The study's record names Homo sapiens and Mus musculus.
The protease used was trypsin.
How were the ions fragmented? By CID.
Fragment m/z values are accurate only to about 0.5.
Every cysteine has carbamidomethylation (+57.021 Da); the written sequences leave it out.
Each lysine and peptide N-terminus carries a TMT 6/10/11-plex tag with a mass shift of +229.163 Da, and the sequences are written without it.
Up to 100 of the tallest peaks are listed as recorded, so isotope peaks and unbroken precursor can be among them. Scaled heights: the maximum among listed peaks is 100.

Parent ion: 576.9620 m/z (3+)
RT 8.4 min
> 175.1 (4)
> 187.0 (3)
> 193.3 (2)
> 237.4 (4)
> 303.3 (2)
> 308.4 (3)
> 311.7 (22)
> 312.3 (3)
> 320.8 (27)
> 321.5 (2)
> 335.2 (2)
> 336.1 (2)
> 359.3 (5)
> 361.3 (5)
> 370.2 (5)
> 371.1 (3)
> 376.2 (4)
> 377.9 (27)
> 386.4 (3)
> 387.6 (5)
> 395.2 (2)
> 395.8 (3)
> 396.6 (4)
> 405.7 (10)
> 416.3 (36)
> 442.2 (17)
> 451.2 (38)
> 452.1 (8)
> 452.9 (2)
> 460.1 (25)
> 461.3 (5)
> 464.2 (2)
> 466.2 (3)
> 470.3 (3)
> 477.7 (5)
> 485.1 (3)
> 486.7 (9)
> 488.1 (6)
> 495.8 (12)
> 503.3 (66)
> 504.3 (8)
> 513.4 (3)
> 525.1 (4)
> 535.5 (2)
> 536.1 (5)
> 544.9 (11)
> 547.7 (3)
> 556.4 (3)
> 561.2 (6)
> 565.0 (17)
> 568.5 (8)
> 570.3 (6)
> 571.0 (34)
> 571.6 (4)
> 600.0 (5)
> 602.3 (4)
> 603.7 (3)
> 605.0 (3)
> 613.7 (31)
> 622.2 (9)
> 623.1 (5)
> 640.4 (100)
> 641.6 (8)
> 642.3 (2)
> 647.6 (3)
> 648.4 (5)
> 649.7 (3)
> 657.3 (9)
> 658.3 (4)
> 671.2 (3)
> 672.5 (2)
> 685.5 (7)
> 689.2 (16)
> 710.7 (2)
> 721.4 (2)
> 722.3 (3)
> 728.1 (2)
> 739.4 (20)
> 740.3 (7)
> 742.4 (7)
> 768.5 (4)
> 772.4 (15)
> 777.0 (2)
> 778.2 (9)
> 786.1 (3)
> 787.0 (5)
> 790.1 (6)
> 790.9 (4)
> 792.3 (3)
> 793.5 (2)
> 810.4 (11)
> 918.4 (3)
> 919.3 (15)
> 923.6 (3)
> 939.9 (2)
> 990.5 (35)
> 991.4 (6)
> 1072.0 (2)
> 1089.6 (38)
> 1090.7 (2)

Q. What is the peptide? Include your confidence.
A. EEGGSTEAVHSGLAR (confident)

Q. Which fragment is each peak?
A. 175.1 y1, 320.8 y6++, 405.7 y8++, 416.3 y4, 451.2 b7-H2O++, 460.1 b7++ or a2, 486.7 b8-H2O++, 488.1 b2, 495.8 b8++, 503.3 y5, 504.3 y5 M+1, 571.0 p-H2O+++, 602.3 b4, 613.7 b10++, 622.2 y6-H2O, 640.4 y6, 641.6 y6 M+1, 657.3 b11++, 689.2 b5, 739.4 y7, 740.3 y7 M+1, 772.4 b6-H2O, 778.2 b14++, 810.4 y8, 919.3 b7, 990.5 b8, 991.4 b8 M+1, 1089.6 b9, 1090.7 b9 M+1

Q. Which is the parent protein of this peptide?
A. Probable E3 ubiquitin-protein ligase HECTD4 (HECTD4, Q9Y4D8, Homo sapiens), residues 1340 to 1354; it is shared, with other genes numbering 1.

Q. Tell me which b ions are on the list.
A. b2, b4, b5, b7, b8, b9, b10, b11 and b14.

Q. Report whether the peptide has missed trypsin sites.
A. No, none.